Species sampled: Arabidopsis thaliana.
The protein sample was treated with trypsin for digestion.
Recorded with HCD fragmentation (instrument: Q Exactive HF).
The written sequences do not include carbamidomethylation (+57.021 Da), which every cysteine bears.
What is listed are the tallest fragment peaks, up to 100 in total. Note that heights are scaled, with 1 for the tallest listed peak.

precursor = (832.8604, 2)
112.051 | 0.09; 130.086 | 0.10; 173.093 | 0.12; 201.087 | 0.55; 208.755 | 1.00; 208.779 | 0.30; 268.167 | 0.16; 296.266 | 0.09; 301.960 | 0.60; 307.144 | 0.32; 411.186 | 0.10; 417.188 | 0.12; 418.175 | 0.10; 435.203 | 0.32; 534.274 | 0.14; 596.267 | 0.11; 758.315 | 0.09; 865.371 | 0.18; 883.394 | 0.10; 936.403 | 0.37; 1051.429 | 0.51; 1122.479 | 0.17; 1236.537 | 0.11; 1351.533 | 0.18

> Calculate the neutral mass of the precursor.
It is 1663.706 Da, since (m/z − 1.00728) × 2 gives that value.

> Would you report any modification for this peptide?
Modifications to report: none.

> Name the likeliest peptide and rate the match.
1. EAIDNADADTDVQCK	confident, 99%

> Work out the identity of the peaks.
y1-NH3 130.086
a2 173.093
b2 201.087
y2 307.144
b4-H2O 411.186
y3-NH3 418.175
y3 435.203
y4 534.274
b6-H2O 596.267
y7 865.371
y8 936.403
y9 1051.429
y10 1122.479
y11 1236.537
y12 1351.533

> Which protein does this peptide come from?
Receptor-like cytosolic serine/threonine-protein kinase RBK2 (RBK2, Q8RXC8), residues 52 to 66 (shared; other genes: 3).

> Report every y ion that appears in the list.
y2, y3, y4, y7, y8, y9, y10, y11 and y12.

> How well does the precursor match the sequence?
The mass error is +4.0 ppm, as the calculated m/z is 832.8570.